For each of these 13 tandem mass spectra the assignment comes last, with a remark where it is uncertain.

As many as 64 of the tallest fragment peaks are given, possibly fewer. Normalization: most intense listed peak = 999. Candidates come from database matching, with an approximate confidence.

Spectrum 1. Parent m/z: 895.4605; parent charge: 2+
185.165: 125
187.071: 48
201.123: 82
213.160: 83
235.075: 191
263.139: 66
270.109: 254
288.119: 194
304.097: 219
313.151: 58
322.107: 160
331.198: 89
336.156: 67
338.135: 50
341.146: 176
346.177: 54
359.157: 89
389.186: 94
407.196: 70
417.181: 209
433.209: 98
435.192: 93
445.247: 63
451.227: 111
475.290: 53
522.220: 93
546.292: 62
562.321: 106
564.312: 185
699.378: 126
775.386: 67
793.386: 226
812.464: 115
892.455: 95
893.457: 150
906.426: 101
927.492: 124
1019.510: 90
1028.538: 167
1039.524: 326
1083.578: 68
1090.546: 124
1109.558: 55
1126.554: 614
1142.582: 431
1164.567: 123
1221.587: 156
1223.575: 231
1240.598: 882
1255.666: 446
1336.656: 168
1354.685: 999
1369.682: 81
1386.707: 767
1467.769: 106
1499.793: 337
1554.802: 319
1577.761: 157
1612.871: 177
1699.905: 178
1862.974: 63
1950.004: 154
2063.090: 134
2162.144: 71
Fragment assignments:
| m/z | ion |
|---|---|
| 331.198 | y3 +PSK |
| 775.386 | y7 |
| 906.426 | y8 +M |
| 1019.510 | y9 +I |
| 1090.546 | y10 +A |
| 1221.587 | y11 +M |
| 1577.761 | y15 |
| 213.160 | b2 +IV |
| 185.165 | a2 |
Candidate sequences: {"IVAGDIMAIMTLDDPSK": "90%"}
PTMs: none | Intensity explained: 9% | Species: Saccharomyces cerevisiae

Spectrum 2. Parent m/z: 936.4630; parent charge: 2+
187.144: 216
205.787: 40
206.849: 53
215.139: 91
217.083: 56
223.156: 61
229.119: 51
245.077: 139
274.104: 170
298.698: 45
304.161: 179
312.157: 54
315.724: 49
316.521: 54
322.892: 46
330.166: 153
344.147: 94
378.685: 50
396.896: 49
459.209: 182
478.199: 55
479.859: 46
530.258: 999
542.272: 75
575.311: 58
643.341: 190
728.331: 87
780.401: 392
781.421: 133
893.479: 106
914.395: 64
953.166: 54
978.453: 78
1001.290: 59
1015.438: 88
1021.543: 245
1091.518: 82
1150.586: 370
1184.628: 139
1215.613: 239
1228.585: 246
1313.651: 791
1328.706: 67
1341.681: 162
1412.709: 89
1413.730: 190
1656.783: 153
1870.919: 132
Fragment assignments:
| m/z | ion |
|---|---|
| 304.161 | y2 +ER |
| 530.258 | y4 +PE |
| 643.341 | y5 +I |
| 780.401 | y6 +H |
| 893.479 | y7 +I |
| 1021.543 | y8 +Q |
| 1150.586 | y9 +E |
| 1313.651 | y10 +Y |
| 1412.709 | y11 +V |
| 1656.783 | y13 +DE |
| 215.139 | b2 +TL |
| 330.166 | b3 +D |
| 459.209 | b4 +E |
| 1091.518 | b9 |
| 1228.585 | b10 +H |
| 1341.681 | b11 +I |
| 312.157 | b3-H2O |
| 187.144 | a2 |
| 1870.919 | prec |
| 217.083 | DE-CO internal |
| 229.119 | LD internal |
| 245.077 | DE internal |
| 344.147 | DEV internal |
Candidate sequences: {"TLDEVYEQIHIPEER with an M+1 precursor": "99%"}
PTMs: none | Intensity explained: 72% | Species: Saccharomyces cerevisiae

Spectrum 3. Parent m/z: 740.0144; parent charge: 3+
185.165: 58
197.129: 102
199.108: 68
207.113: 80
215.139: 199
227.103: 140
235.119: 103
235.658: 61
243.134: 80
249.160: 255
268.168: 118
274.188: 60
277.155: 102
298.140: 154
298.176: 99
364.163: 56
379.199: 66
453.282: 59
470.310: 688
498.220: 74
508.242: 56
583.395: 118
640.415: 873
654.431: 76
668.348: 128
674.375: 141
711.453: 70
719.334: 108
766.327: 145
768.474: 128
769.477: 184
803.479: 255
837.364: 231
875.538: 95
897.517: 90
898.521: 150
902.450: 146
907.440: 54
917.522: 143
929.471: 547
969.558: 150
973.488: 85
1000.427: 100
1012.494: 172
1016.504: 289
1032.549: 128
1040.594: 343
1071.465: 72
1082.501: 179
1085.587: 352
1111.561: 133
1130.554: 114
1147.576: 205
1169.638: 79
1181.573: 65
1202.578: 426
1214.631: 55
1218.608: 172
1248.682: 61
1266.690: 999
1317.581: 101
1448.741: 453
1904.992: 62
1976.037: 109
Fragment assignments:
| m/z | ion |
|---|---|
| 274.188 | y2 +VR |
| 470.310 | y4 +PV |
| 235.658 | y4^2+ |
| 583.395 | y5 +L |
| 640.415 | y6 +G |
| 803.479 | y7 +Y |
| 917.522 | y8 +N |
| 1032.549 | y9 +D |
| 1147.576 | y10 +D |
| 1218.608 | y11 +A |
| 766.327 | b6 |
| 837.364 | b7 +A |
| 1000.427 | b8 +Y |
| 1071.465 | b9 +A |
| 453.282 | y4-NH3 |
| 1130.554 | y10-NH3 |
| 668.348 | b6-H3PO4 |
| 902.450 | b8-H3PO4 |
| 973.488 | b9-H3PO4 |
| 1317.581 | b12-H3PO4 |
| 268.168 | GLP internal |
Candidate sequences: {"S[Phospho]NSRIQAYADDNYGLPVVR": "65%", "SNS[Phospho]RIQAYADDNYGLPVVR": "30%"}
The fragments leave the site open.
Species: Saccharomyces cerevisiae

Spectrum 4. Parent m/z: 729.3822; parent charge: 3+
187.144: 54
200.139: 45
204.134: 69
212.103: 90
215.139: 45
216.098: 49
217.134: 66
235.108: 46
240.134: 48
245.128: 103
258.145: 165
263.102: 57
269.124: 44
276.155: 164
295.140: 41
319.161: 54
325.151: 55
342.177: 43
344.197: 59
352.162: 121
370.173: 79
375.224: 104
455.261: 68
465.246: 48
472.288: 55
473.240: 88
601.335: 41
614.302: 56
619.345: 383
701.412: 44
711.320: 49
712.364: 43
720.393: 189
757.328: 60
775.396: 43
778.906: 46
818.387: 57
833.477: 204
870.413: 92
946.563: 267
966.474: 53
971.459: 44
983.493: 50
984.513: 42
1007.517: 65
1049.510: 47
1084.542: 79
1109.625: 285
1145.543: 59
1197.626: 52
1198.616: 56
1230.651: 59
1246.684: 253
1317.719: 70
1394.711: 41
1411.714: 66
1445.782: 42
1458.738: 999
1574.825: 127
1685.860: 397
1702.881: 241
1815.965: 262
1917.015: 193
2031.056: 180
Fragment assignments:
| m/z | ion |
|---|---|
| 276.155 | y2 +EK |
| 375.224 | y3 +V |
| 619.345 | y5 +PF |
| 720.393 | y6 +T |
| 833.477 | y7 +I |
| 946.563 | y8 +I |
| 1109.625 | y9 +Y |
| 1246.684 | y10 +H |
| 1317.719 | y11 +A |
| 1445.782 | y12 +Q |
| 1574.825 | y13 +E |
| 1702.881 | y14 +Q |
| 1815.965 | y15 +I |
| 1917.015 | y16 +T |
| 2031.056 | y17 +N |
| 269.124 | b3 +GPN |
| 370.173 | b4 +T |
| 258.145 | y2-H2O |
| 601.335 | y5-H2O |
| 778.906 | y13-H2O^2+ |
| 1685.860 | y14-NH3 |
| 1007.517 | y17-NH3^2+ |
| 352.162 | b4-H2O |
| 465.246 | b5-H2O |
| 342.177 | a4 |
| 187.144 | TI-CO internal |
| 212.103 | PN internal |
| 215.139 | TI internal |
| 216.098 | NT internal |
| 217.134 | PF-CO internal |
| 245.128 | PF internal |
| 344.197 | PFV internal |
| 473.240 | PFVE internal |
Candidate sequences: {"GPNTIQEQAHYIITPFVEK with an M+1 precursor": "99%"}
PTMs: none | Intensity explained: 63% | Species: Saccharomyces cerevisiae

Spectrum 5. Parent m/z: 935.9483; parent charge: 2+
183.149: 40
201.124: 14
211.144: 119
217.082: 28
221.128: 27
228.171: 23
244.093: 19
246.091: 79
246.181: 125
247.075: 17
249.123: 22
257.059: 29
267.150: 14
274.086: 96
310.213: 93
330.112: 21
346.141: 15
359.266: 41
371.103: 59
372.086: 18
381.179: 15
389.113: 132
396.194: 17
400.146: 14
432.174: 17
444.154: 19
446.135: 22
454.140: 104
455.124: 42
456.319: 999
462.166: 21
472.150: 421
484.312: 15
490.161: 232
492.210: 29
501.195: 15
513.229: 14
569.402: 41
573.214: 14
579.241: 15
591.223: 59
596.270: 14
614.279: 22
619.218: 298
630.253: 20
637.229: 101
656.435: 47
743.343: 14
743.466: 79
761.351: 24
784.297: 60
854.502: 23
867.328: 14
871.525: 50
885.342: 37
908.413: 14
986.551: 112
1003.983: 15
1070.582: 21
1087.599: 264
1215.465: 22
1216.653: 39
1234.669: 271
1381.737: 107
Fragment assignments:
| m/z | ion |
|---|---|
| 246.181 | y2 +VK |
| 359.266 | y3 +L |
| 456.319 | y4 +P |
| 569.402 | y5 +I |
| 656.435 | y6 +S |
| 743.466 | y7 +S |
| 871.525 | y8 +Q |
| 986.551 | y9 +D |
| 1087.599 | y10 +T |
| 1234.669 | y11 +F |
| 1381.737 | y12 +F |
| 274.086 | b2 +[Formyl]-NM |
| 389.113 | b3 +D |
| 490.161 | b4 +T |
| 637.229 | b5 +F |
| 784.297 | b6 +F |
| 885.342 | b7 +T |
| 1215.465 | b10 +DQS |
| 228.171 | y2-H2O |
| 854.502 | y8-NH3 |
| 1070.582 | y10-NH3 |
| 1216.653 | y11-H2O |
| 257.059 | b2-NH3 |
| 371.103 | b3-H2O |
| 372.086 | b3-NH3 |
| 472.150 | b4-H2O |
| 619.218 | b5-H2O |
| 867.328 | b7-H2O |
| 246.091 | a2 |
| 462.166 | a4 |
| 183.149 | IP-CO internal |
| 201.124 | SI internal |
| 211.144 | IP internal |
| 217.082 | DT internal |
| 221.128 | TF-CO internal |
| 244.093 | DQ internal |
| 247.075 | MD internal |
| 249.123 | TF internal |
| 310.213 | PLV internal |
| 396.194 | TFF internal |
| 432.174 | TDQS internal |
| 492.210 | FTDQ internal |
Candidate sequences: {"[Formyl]-NMDTFFTDQSSIPLVK": "90%"}
PTMs: formylation on the N-terminus | Intensity explained: 89% | Species: Saccharomyces cerevisiae

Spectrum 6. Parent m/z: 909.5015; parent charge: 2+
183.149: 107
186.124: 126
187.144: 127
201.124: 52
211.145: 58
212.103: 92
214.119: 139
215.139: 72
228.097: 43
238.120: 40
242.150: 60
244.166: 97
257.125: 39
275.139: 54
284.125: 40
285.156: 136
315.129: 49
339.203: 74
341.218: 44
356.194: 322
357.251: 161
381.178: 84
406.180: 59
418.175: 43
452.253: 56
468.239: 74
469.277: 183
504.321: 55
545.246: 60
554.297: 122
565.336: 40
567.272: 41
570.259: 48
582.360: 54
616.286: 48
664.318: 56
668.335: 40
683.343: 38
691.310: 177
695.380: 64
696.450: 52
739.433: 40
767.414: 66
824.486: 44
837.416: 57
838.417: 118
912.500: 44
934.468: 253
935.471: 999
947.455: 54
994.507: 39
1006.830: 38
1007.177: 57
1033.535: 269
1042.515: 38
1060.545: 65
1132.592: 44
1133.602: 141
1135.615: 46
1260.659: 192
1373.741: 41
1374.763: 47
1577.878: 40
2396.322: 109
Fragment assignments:
| m/z | ion |
|---|---|
| 570.259 | y4 |
| 683.343 | y5 +L |
| 947.455 | y7 +TY |
| 1060.545 | y8 +L |
| 1260.659 | y10 +SL |
| 1373.741 | y11 +I |
| 215.139 | b2 +TI |
| 1042.515 | y8-H2O |
| 739.433 | b7-H2O |
| 187.144 | a2 |
Candidate sequences: {"TIQTISLLTYLYEMK with an M+1 precursor": "80%"}

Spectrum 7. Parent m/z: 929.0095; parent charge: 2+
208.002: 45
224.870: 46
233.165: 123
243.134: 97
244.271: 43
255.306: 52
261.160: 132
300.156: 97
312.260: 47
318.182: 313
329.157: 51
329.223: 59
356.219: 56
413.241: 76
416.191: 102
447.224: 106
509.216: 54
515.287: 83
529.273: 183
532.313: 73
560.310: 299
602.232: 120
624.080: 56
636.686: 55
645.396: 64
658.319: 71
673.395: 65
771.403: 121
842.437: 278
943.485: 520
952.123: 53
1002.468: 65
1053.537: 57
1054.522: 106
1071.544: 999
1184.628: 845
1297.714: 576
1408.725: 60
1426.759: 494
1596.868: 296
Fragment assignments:
| m/z | ion |
|---|---|
| 329.157 | y3 +GD[Dehydrated]R |
| 416.191 | y4 +S |
| 529.273 | y5 +I |
| 658.319 | y6 +E |
| 771.403 | y7 +L |
| 842.437 | y8 +A |
| 943.485 | y9 +T |
| 1071.544 | y10 +Q |
| 1184.628 | y11 +I |
| 1297.714 | y12 +L |
| 1426.759 | y13 +E |
| 1596.868 | y15 +GL |
| 261.160 | b2 +IF |
| 318.182 | b3 +G |
| 560.310 | b5 +LE |
| 673.395 | b6 +L |
| 1053.537 | y10-H2O |
| 1054.522 | y10-NH3 |
| 233.165 | a2 |
| 532.313 | a5 |
| 645.396 | a6 |
| 243.134 | LE internal |
| 300.156 | GLE internal |
| 356.219 | LEL internal |
| 413.241 | GLEL internal |
| 447.224 | FGLE internal |
Candidate sequences: {"IFGLELIQTALEISGD[Dehydrated]R": "75%", "IFGLELIQTALEIS[Dehydrated]GDR": "10%"}
The fragments leave the site open.
Species: Saccharomyces cerevisiae

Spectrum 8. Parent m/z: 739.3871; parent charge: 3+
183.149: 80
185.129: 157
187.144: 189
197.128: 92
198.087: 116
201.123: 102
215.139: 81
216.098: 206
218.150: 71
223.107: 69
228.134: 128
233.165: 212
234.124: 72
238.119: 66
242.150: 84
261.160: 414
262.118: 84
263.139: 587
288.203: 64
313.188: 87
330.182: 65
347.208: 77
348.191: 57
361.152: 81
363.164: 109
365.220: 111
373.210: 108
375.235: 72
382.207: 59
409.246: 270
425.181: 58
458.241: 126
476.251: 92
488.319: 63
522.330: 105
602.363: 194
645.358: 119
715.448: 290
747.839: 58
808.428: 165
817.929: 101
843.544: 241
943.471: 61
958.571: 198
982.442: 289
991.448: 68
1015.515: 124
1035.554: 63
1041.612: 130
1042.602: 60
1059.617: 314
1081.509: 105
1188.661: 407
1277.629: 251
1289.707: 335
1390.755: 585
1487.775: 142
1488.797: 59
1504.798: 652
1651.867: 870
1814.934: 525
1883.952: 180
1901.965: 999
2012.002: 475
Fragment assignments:
| m/z | ion |
|---|---|
| 288.203 | y2 +IR |
| 375.235 | y3 +S |
| 488.319 | y4 +L |
| 602.363 | y5 +N |
| 715.448 | y6 +L |
| 843.544 | y7 +K |
| 958.571 | y8 +D |
| 1059.617 | y9 +T |
| 1188.661 | y10 +E |
| 1289.707 | y11 +T |
| 645.358 | y11^2+ |
| 1390.755 | y12 +T |
| 1504.798 | y13 +N |
| 1651.867 | y14 +F |
| 1814.934 | y15 +Y |
| 1901.965 | y16 +S |
| 1015.515 | y17^2+ +Q |
| 185.129 | b2 +AL |
| 313.188 | b3 +Q |
| 1041.612 | y9-H2O |
| 1487.775 | y13-NH3 |
| 817.929 | y14-NH3^2+ |
| 1883.952 | y16-H2O |
| 2012.002 | y17-H2O |
| 382.207 | b4-H2O |
| 198.087 | QS-H2O internal |
| 201.123 | LS internal |
| 216.098 | QS internal |
| 228.134 | LN internal |
| 234.124 | FN-CO internal |
| 242.150 | LQ internal |
| 262.118 | FN internal |
| 363.164 | FNT internal |
| 425.181 | YFN internal |
Candidate sequences: {"ALQSYFNTTETDKLNLSIR with an M+2 precursor": "99%"}
PTMs: none | Intensity explained: 67% | Species: Saccharomyces cerevisiae

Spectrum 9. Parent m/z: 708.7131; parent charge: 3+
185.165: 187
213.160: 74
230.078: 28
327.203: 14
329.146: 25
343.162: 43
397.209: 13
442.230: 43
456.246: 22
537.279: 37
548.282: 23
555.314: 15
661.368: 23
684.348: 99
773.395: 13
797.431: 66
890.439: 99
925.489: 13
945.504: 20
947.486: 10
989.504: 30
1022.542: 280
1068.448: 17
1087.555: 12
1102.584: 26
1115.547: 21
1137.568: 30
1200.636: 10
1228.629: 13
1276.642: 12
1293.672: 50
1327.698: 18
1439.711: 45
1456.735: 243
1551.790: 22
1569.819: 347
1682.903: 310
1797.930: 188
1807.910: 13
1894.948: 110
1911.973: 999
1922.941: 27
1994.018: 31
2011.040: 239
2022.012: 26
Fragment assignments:
| m/z | ion |
|---|---|
| 537.279 | y4 |
| 684.348 | y5 +F |
| 797.431 | y6 +L |
| 925.489 | y7 +Q |
| 1022.542 | y8 +P |
| 1137.568 | y9 +D |
| 1293.672 | y10 +R |
| 1456.735 | y11 +Y |
| 1569.819 | y12 +I |
| 1682.903 | y13 +L |
| 1797.930 | y14 +D |
| 1911.973 | y15 +N |
| 2011.040 | y16 +V |
| 213.160 | b2 +IV |
| 327.203 | b3 +N |
| 442.230 | b4 +D |
| 555.314 | b5 +L |
| 1102.584 | b9 |
| 1327.698 | b11 +PQ |
| 1276.642 | y10-NH3 |
| 1439.711 | y11-NH3 |
| 1894.948 | y15-NH3 |
| 947.486 | y15-H2O^2+ |
| 1994.018 | y16-NH3 |
| 185.165 | a2 |
| 230.078 | ND internal |
| 329.146 | VND internal |
| 343.162 | NDL internal |
| 456.246 | NDLI internal |
| 548.282 | IYRD internal |
Candidate sequences: {"IVNDLIYRDPQLFSQFR": "99%"}
PTMs: none | Intensity explained: 91% | Species: Saccharomyces cerevisiae

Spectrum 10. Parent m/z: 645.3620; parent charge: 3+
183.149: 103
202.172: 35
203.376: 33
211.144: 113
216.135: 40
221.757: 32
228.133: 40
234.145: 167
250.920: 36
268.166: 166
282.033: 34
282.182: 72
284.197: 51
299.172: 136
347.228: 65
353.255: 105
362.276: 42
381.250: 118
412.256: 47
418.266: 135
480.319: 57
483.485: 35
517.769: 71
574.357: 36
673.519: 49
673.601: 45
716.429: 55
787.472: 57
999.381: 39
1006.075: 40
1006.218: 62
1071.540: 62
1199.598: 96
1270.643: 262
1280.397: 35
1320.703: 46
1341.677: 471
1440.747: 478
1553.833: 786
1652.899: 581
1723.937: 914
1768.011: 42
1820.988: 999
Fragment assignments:
| m/z | ion |
|---|---|
| 234.145 | y2 +SK |
| 347.228 | y3 +L |
| 418.266 | y4 +A |
| 716.429 | y7 +AVQ |
| 787.472 | y8 +A |
| 1071.540 | y10 +FD[Cation:Na] |
| 1199.598 | y12 +GA |
| 1270.643 | y13 +A |
| 1341.677 | y14 +A |
| 1440.747 | y15 +V |
| 1553.833 | y16 +L |
| 1652.899 | y17 +V |
| 1723.937 | y18 +A |
| 1820.988 | y19 +P |
| 211.144 | b2 +LP |
| 282.182 | b3 +A |
| 381.250 | b4 +V |
| 216.135 | y2-H2O |
| 183.149 | a2 |
| 353.255 | a4 |
| 228.133 | VQ internal |
| 268.166 | PAV internal |
| 284.197 | AVL internal |
| 299.172 | AVQ internal |
| 412.256 | VQAL internal |
| 480.319 | PAVLV internal |
Candidate sequences: {"LPAVLVAAGAFDAAVQALSK + a sodium ion in place of a proton (+21.982 Da) (site open)": "90%"}
Species: Saccharomyces cerevisiae

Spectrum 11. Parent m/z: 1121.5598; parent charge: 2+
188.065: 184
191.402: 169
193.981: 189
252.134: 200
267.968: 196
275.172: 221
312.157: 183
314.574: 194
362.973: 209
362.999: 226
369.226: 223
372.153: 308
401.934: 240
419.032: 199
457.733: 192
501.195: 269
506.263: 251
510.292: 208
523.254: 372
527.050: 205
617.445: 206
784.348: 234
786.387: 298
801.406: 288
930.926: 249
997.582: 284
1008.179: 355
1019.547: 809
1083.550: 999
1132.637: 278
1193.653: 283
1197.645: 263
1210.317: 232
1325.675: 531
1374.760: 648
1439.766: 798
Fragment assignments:
| m/z | ion |
|---|---|
| 275.172 | y3 +GAK |
| 523.254 | y5 +TM[Oxidation] |
| 1083.550 | y10 |
| 1325.675 | y12 +EL |
| 372.153 | b3 +NEQ |
| 501.195 | b4 +E |
| 1019.547 | y10-CH4SO |
| 1132.637 | y11-CH4SO |
| 1374.760 | y13-CH4SO |
| 784.348 | b7-H2O |
Candidate sequences: {"NEQETSILELGQLYVTM[Oxidation]GAK with an M+2 precursor": "90%"}
PTMs: oxidation on M17 | Intensity explained: 42% | Species: Saccharomyces cerevisiae

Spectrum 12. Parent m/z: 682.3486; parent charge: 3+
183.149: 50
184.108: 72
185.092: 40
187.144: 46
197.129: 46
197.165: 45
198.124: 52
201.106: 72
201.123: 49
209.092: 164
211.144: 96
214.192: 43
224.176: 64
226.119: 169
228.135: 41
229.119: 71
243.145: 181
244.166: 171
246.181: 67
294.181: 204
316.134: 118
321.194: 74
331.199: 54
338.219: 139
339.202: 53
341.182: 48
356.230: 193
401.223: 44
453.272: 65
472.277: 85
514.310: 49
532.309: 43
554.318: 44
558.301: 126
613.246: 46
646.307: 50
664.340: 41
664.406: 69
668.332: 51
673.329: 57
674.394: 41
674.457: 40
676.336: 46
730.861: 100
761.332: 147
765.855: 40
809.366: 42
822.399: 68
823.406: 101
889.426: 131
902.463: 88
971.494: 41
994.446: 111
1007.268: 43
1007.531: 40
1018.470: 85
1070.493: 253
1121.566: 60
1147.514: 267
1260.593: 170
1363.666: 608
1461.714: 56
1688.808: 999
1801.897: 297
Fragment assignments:
| m/z | ion |
|---|---|
| 244.166 | y2 +PK |
| 331.199 | y3 +S |
| 646.307 | y6 +ADE |
| 761.332 | y7 +D |
| 889.426 | y8 +K |
| 1018.470 | y9 +E |
| 1147.514 | y10 +E |
| 1260.593 | y11 +L |
| 730.861 | y13^2+ +SL |
| 1688.808 | y15 +PM |
| 1801.897 | y16 +L |
| 243.145 | b2 +NK |
| 356.230 | b3 +L |
| 226.119 | b2-NH3 |
| 338.219 | b3-H2O |
| 339.202 | b3-NH3 |
| 676.336 | prec-NH3^3+ |
| 183.149 | LP-CO internal |
| 185.092 | SP internal |
| 201.123 | SL internal |
| 211.144 | LP internal |
| 316.134 | PMS internal |
Candidate sequences: {"NKLPMSLLEEKDADESPK with an M+1 precursor": "99%"}
PTMs: none | Intensity explained: 51% | Species: Saccharomyces cerevisiae

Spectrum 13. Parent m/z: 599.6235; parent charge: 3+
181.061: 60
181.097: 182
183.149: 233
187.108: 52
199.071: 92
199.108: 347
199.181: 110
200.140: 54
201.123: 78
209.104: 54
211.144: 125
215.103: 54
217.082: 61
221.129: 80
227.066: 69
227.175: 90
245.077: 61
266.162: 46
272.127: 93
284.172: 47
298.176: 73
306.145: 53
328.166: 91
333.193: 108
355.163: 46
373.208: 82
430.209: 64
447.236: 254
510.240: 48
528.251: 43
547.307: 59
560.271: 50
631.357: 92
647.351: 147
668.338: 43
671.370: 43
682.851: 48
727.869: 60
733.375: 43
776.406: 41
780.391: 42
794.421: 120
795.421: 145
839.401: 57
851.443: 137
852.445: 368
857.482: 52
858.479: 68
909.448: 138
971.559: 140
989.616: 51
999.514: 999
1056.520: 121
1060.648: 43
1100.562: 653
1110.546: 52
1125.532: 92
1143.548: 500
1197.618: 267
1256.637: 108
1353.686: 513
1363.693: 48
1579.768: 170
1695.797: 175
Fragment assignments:
| m/z | ion |
|---|---|
| 284.172 | y2 +HK |
| 631.357 | y5 +SFL |
| 794.421 | y6 +Y |
| 909.448 | y7 +D |
| 1056.520 | y8 +F |
| 1143.548 | y9 +S |
| 1256.637 | y10 +I |
| 1353.686 | y11 +P |
| 727.869 | y12^2+ +T |
| 776.406 | y13^2+ +P |
| 245.077 | b2 +ED |
| 266.162 | y2-H2O |
| 1125.532 | y9-H2O |
| 668.338 | y11-H2O^2+ |
| 227.066 | b2-H2O |
| 217.082 | a2 |
| 298.176 | PIS internal |
| 560.271 | PISFD internal |
| 795.421 | y6 13C |
Candidate sequences: {"EDPTPISFDYSFLHK with an M+1 precursor": "99%"}
PTMs: none | Intensity explained: 28% | Species: Saccharomyces cerevisiae

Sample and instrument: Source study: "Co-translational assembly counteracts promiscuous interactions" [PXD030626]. Source organism: Saccharomyces cerevisiae. Digest: trypsin. Tandem mass spectra were obtained on Orbitrap Fusion Lumos. Processing: isotope clusters collapsed and converted to charge 1; other peaks left as measured.